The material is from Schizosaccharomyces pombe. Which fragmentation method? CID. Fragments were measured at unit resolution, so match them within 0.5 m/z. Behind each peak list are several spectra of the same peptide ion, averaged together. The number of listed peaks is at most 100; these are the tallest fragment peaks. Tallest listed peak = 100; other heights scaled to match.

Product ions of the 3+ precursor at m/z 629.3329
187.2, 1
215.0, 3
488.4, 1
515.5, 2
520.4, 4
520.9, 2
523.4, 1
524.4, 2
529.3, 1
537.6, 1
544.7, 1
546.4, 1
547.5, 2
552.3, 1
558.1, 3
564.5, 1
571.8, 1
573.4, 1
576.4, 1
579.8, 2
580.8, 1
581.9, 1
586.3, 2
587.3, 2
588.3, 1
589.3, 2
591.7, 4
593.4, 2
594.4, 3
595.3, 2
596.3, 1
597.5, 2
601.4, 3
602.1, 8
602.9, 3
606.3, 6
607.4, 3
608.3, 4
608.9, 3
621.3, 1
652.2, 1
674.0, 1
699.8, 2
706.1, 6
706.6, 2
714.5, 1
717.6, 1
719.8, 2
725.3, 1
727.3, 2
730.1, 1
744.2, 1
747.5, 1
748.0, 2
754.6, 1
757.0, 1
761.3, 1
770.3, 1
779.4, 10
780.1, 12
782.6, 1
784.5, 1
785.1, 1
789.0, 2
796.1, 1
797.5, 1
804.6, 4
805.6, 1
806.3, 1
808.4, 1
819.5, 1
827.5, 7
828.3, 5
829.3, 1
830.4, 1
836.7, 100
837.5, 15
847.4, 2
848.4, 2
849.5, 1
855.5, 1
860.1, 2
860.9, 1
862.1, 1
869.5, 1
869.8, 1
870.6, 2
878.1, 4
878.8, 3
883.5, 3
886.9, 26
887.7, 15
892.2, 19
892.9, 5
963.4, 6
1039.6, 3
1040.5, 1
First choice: ITNFM[Oxidation]SHPDLLLNVQK - firm, 99%
Explained intensity: 47%
From protein: Oxysterol-binding protein homolog C23B6.01c (SPCC23B6.01c, Q9UUA1)
Location: 53-68
Annotation:
* 601.4 = y(5)
* 827.5 = y(7)
* 1039.6 = y(9)
* 520.4 = y(9)++
* 706.1 = y(12)++
* 779.4 = y(13)++
* 836.7 = y(14)++
* 558.1 = y(14)+++
* 886.9 = y(15)++
* 215.0 = b(2)
* 878.1 = y(15)-H2O++
* 606.3 = b(5)-NH3
* 607.4 = b(5)-NH3 13C
* 1040.5 = y(9) 13C